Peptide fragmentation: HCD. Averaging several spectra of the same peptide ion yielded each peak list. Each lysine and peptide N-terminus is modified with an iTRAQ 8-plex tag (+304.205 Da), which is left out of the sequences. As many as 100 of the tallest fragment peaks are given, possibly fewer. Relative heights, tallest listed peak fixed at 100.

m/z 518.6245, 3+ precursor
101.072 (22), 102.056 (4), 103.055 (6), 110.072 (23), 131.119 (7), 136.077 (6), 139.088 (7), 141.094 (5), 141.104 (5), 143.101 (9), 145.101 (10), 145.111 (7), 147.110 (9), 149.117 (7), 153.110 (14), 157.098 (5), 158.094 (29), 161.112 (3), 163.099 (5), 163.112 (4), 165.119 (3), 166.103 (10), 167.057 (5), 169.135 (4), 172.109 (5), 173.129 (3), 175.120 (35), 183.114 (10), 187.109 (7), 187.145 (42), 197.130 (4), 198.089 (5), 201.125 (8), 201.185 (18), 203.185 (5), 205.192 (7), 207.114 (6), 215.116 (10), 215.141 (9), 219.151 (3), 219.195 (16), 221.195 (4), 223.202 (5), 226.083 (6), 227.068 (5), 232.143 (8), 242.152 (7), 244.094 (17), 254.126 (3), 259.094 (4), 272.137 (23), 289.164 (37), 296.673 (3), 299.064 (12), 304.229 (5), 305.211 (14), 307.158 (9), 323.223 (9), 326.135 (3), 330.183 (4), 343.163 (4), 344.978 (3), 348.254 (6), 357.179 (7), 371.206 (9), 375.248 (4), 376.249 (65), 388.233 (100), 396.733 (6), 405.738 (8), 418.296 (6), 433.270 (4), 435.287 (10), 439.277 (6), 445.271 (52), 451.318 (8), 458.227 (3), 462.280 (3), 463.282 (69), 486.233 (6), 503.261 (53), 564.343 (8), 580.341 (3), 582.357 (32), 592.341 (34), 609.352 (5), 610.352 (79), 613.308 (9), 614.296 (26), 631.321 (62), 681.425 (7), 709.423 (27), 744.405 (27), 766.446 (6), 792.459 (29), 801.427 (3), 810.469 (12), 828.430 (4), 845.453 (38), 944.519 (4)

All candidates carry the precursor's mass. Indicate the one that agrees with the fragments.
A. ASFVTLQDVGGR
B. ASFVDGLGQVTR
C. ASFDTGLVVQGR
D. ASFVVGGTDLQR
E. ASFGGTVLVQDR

Choice A (ASFVTLQDVGGR). b and y ions matched to peaks: 14 for A, 8 for B, 6 for C, 7 for D and 5 for E.

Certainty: 0.99
Peak assignments:
m/z 101.07: imm. Q
m/z 157.10: int. VG
m/z 158.09: y1-NH3
m/z 173.13: int. VT-CO
m/z 175.12: y1
m/z 183.11: int. VT-H2O
m/z 187.15: int. TL-CO
m/z 197.13: int. TL-H2O
m/z 201.13: int. VT
m/z 215.12: y2-NH3
m/z 215.14: int. TL
m/z 232.14: y2
m/z 242.15: int. LQ
m/z 244.09: int. QD
m/z 272.14: y3-NH3
m/z 289.16: y3
m/z 305.21: cleaved tag
m/z 307.16: y6-H2O(2+)
m/z 343.16: int. QDV
m/z 348.25: a1
m/z 357.18: int. LQD
m/z 371.21: y4-NH3
m/z 376.25: b1
m/z 388.23: y4
m/z 435.29: a2
m/z 445.27: b2-H2O
m/z 458.23: int. TLQD
m/z 463.28: b2
m/z 486.23: y5-NH3
m/z 503.26: y5
m/z 582.36: a3
m/z 592.34: b3-H2O
m/z 610.35: b3
m/z 613.31: y6-H2O
m/z 614.30: y6-NH3
m/z 631.32: y6
m/z 681.43: a4
m/z 709.42: b4
m/z 744.41: y7
m/z 792.46: b5-H2O
m/z 810.47: b5
m/z 828.43: y8-NH3
m/z 845.45: y8
m/z 944.52: y9